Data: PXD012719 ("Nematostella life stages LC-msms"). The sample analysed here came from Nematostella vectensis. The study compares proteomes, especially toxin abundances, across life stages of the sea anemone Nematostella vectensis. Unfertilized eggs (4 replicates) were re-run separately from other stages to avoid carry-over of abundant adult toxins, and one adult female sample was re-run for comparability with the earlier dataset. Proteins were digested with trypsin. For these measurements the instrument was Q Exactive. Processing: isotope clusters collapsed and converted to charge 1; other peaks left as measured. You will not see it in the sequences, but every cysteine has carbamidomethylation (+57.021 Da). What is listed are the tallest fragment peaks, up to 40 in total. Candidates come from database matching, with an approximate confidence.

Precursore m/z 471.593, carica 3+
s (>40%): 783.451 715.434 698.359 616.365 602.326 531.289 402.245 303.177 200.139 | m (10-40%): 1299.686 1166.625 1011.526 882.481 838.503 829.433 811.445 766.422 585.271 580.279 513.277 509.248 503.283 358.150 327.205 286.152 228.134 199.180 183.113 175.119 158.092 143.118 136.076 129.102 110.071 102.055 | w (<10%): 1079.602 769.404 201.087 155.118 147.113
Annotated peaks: y1 = 175.119, y3 = 303.177, y4 = 402.245, y5 = 531.289, y6 = 602.326, y10 = 1079.602, y12 = 1299.686, b6 = 698.359, b7 = 811.445, b8 = 882.481, b9 = 1011.526, y1-NH3 = 158.092, y3-NH3 = 286.152, y5-H2O = 513.277, a2 = 143.118, a7 = 783.451, internal LN-CO = 200.139, internal AE = 201.087, internal LN = 228.134, internal GYH = 358.150, imm. E = 102.055, imm. H = 110.071, imm. Y = 136.076
Putative IDs:
* LGYHLNIAEVGAR, very strong, 99%
PTMs: none | Formula: C63H101N19O18 | Explained intensity: 69% | Backbone bonds with an ion: 8 of 12 | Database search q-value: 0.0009 | Observed mass: 1411.757 Da | Residues the ladder does not order: G2-Y3, H4-N6, G11-A12